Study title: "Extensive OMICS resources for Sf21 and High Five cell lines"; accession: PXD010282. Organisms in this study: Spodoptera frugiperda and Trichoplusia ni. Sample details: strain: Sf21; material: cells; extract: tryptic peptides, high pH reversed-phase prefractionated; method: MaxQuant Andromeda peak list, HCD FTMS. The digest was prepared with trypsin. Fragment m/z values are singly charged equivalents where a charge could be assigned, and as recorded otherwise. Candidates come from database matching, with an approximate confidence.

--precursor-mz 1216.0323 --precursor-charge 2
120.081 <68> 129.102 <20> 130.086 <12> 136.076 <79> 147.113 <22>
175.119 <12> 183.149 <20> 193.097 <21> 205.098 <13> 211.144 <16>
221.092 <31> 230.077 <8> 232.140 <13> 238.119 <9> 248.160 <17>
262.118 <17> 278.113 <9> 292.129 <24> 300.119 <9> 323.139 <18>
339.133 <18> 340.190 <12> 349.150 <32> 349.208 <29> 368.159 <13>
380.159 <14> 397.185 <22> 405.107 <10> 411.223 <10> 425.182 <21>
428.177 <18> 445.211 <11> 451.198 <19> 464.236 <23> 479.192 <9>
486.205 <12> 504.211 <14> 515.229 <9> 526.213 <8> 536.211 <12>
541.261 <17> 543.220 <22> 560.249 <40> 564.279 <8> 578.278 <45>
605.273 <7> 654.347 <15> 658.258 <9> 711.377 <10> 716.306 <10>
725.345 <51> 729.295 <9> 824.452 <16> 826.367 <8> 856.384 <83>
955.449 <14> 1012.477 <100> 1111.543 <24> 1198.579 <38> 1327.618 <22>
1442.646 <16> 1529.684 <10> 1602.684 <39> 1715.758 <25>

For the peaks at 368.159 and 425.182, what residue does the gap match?
The gap comes to 57.023. The residue that fits is glycine (G), residue mass 57.021.

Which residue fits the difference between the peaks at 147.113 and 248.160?
The spacing of 101.047 matches threonine (T), whose residue mass is 101.048.

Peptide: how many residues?
Number of residues: 21.

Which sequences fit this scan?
{"YGFGYQLC[+57.0215]DESVGVMFNDTTK": 0.99}

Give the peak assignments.
1012.477 = y9, 856.384 = y7, 136.076 = Imm-Y, 120.081 = Imm-F, 725.345 = y6, 578.278 = y5, 1602.684 = y14, 1198.579 = y11, 349.150 = internal-GYQ, 221.092 = b2, 349.208 = y3, 1715.758 = y15, 292.129 = internal-YQ, 1111.543 = y10, 464.236 = y4, 1327.618 = y12, 397.185 = a4, 147.113 = y1, 425.182 = b4, 193.097 = a2, 129.102 = y1-H2O, 262.118 = internal-FN, 248.160 = y2, 1442.646 = y13, 955.449 = y8, 205.098 = internal-GF, 368.159 = b3, 130.086 = y1-NH3, 716.306 = b6, 405.107 = internal-C[+57.0215]DE, 230.077 = internal-ND

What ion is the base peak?
Peak m/z 1012.477 -> y9: the last 9 residues (GVMFNDTTK), charge 1+.

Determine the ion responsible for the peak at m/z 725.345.
That peak, m/z 725.345, is y6: the last 6 residues (FNDTTK), charge 1+.

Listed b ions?
b2, b3, b4 and b6.

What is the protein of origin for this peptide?
polo kinase (SFRICE_015382, A0A2H1VSK7, Spodoptera frugiperda), residues 438 to 458; number of other genes with the same peptide: 2.